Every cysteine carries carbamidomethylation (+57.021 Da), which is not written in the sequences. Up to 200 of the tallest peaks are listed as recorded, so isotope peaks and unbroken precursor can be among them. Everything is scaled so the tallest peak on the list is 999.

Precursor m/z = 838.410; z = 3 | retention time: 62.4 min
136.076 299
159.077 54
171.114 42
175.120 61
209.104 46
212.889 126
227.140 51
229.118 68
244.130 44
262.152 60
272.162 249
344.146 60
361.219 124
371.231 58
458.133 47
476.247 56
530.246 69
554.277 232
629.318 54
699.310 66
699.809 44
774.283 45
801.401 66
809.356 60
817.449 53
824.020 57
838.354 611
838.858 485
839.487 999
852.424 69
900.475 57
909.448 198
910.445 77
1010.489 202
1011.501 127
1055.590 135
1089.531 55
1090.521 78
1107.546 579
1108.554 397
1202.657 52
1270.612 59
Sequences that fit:
- SALVSDVEVVEDYPTGYNVDVSR (confident, 99%)
Modified residues: none | Calculated monoisotopic mass: 2512.1969 Da | Matched intensity: 52% | Bonds covered: 14 of 22 | Protein's organism: Brucella abortus
Fragment ions: 175.120 [y1 +R]; 262.152 [y2 +S]; 361.219 [y3 +V]; 476.247 [y4 +D]; 852.424 [y7 +YNV]; 909.448 [y8 +G]; 1010.489 [y9 +T]; 1107.546 [y10 +P]; 554.277 [y10(2+)]; 1270.612 [y11 +Y]; 159.077 [b2 +SA]; 272.162 [b3 +L]; 371.231 [b4 +V]; 801.401 [b8]; 900.475 [b9 +V]; 1089.531 [y10-18]; 1090.521 [y10-17]; 229.118 [int VE]; 344.146 [int DVE]; 136.076 [immonium Y]; 910.445 [y8 13C]; 1011.501 [y9 13C]; 1108.554 [y10 13C]

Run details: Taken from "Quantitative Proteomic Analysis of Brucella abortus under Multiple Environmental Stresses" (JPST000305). Material from Brucella abortus was analysed. Recorded for this sample: strain: 104-M; material: cells. Peptides were produced with trypsin as the protease. These spectra were measured on Q Exactive.